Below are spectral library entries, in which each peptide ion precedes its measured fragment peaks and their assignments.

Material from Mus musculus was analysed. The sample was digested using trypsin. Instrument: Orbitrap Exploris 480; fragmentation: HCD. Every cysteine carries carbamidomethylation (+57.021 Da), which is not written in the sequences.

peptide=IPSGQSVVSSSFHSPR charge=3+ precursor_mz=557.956
110.071 201 imm(H)
120.081 222 imm(F)
129.102 203
136.076 523
147.113 169
161.092 230
183.149 151 a2
185.093 126 int PS
187.108 126 int SV
187.144 122
189.087 159
248.634 126 y4++
359.205 226 y3
452.718 100 y8++
460.253 124
496.263 213 y4
500.770 108
502.254 94 y9++
514.269 100
514.291 101
514.589 117
520.259 999 y15+++
595.304 124 y11++
602.352 149
643.328 177 y5
687.844 149 y13++
730.362 134 y6
731.358 460 y14++
765.413 354
779.884 248 y15++
817.394 108 y7
898.470 95
899.488 222
900.480 105
904.428 520 y8
928.477 460
1000.529 121
1003.499 330 y9
1015.516 122
1189.597 120 y11
Match confidence: very high

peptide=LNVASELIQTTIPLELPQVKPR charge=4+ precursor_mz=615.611
120.081 166
183.150 154 int IP-CO
202.083 97
211.144 82 int IP
217.083 57 int SE
228.134 292 b2
284.160 69
302.174 137
315.167 60
327.204 100 b3
330.165 61 int SEL
340.189 172 int PLE
362.726 91 y6++
387.260 60
392.907 126 y10+++
415.257 103
453.275 96
484.294 62
485.235 81
540.329 61 y9++
568.312 58
588.858 999 y10++
598.317 68
599.308 69
645.404 68 y11++
710.379 81 b7-NH3
724.447 440 y6
727.395 124 b7
746.442 85 y13++
792.957 57
801.478 61 y14-H2O++
801.978 85 y14-NH3++
810.487 72 y14++
837.543 64 y7
838.536 64
840.493 72 b8
876.404 58
947.474 59
966.572 138 y8
1176.708 293 y10
Match confidence: very high

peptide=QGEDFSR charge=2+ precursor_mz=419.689
110.071 283
120.081 222 imm(F)
127.087 53
129.102 120
130.050 70
136.076 174
141.066 104
158.093 59 a2
168.078 76 b2-H2O
169.061 193 b2-NH3
175.119 273 y1
181.098 49
209.140 133
237.135 95
262.151 419 y2
288.204 71
298.104 112 b3-NH3
370.702 117
401.679 67
409.220 410 y3
410.232 75
410.683 999 precursor-H2O++
412.147 97 b4-H2O
413.132 60 b4-NH3
444.252 129
458.250 559
524.247 372 y4
544.276 52
547.282 116
580.272 52
587.335 82
603.348 235
617.272 66
635.279 81 y5-H2O
636.282 113
653.289 143 y5
680.338 51
702.416 135
710.310 224 y6
724.309 78
Match confidence: very high

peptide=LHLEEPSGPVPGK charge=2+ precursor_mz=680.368
110.071 93 imm(H)
120.081 65
129.102 96 y1-H2O
136.076 117
147.113 98 y1
166.061 176
199.181 251
204.134 105 y2
223.155 161 a2
227.176 162
234.124 196
251.151 832 b2
283.179 46 y3-H2O
301.187 999 y3
364.235 259 b3
438.239 54 int PSGPV
493.277 90 b4
554.335 48 y6
622.321 245 b5
623.825 325 y12++
631.305 68
662.849 57
671.361 58 precursor-H2O++
738.417 352 y8
754.306 45
809.408 85
863.424 100 b8
867.458 132 y9
946.463 78
960.479 58 b9
968.391 58
969.398 93
995.436 51
996.500 296 y10
1031.559 111 a10
1059.548 431 b10
1068.465 83
1109.586 688 y11
1132.478 139
1133.507 62
Match confidence: very high